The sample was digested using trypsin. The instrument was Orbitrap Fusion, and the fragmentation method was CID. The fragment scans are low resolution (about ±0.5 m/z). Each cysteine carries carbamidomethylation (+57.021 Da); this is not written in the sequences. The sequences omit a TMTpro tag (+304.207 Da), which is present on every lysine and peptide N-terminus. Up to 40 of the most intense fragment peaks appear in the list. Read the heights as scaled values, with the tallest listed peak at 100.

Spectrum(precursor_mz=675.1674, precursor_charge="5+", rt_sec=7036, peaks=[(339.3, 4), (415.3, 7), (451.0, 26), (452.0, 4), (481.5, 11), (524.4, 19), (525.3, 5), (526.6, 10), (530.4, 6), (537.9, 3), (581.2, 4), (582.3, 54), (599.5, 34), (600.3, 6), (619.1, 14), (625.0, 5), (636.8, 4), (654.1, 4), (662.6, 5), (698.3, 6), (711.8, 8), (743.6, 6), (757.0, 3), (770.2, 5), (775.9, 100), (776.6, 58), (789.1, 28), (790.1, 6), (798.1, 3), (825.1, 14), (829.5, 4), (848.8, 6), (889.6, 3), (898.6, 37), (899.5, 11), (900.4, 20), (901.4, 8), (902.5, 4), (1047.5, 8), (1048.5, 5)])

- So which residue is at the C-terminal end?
  R (arginine).

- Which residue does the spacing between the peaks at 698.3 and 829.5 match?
  Spacing 131.2 -> methionine (M), residue mass 131.0.

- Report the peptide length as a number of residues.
  Residue count: 22.

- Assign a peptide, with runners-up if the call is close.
  TEYMAFPKPFESSSSIGAEKPR [confident]

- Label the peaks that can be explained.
  481.5 y6++, 537.9 y7++, 625.0 y9++, 711.8 y11++, 776.6 y12++, 898.6 y14++, 599.5 y14+++, 775.9 y16+++, 825.1 y17+++, 698.3 b3, 829.5 b4, 900.4 b5, 451.0 b5++, 1047.5 b6, 524.4 b6++, 789.1 b8++, 901.4 b5 M+1, 1048.5 b6 M+1

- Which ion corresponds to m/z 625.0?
  The peak at m/z 625.0 is the ion y9++, which here means the last 9 residues (SSIGAEKPR), charge 2+.